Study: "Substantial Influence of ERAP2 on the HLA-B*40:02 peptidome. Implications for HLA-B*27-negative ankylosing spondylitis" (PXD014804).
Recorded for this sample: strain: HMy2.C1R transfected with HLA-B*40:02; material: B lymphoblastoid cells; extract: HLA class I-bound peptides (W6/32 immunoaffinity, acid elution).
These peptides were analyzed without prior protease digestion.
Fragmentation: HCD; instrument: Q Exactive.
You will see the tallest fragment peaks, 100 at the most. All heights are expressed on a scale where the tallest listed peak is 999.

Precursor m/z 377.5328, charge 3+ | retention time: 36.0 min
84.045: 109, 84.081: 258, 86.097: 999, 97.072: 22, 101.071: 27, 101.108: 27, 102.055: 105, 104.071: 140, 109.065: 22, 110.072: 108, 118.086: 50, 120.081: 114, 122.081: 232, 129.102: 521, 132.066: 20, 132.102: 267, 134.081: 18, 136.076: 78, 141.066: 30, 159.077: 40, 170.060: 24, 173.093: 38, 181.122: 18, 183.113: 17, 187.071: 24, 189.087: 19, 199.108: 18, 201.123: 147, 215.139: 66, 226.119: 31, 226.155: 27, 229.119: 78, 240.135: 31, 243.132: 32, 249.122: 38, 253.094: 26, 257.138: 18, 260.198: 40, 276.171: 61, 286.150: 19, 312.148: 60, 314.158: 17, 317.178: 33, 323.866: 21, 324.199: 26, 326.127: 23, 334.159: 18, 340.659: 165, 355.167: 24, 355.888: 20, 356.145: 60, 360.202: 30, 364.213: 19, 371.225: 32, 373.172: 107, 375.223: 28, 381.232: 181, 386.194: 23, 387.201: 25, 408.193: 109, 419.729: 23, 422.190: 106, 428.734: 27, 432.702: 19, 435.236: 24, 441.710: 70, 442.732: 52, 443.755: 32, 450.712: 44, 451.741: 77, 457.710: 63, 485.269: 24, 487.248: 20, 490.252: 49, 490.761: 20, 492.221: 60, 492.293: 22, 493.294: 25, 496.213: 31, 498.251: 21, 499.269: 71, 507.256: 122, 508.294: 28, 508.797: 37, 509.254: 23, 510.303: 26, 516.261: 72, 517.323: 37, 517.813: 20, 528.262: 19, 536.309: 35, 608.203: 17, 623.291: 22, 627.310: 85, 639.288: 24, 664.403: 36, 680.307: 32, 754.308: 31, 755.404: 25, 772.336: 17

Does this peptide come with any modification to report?
No, none to report.

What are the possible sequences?
VEFKHDDKL - almost certain, 99%

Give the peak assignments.
m/z 132.10: y1
m/z 260.20: y2
m/z 375.22: y3
m/z 490.25: y4
m/z 627.31: y5
m/z 314.16: y5^2
m/z 755.40: y6
m/z 451.74: y7^2
m/z 516.26: y8^2
m/z 229.12: b2
m/z 442.73: y7-H2O^2
m/z 507.26: y8-H2O^2
m/z 201.12: a2
m/z 496.21: internal-KHDD
m/z 84.05: imm. E-H2O
m/z 84.08: imm. K-NH3
m/z 86.10: imm. L/I
m/z 101.11: imm. K
m/z 102.06: imm. E
m/z 110.07: imm. H
m/z 120.08: imm. F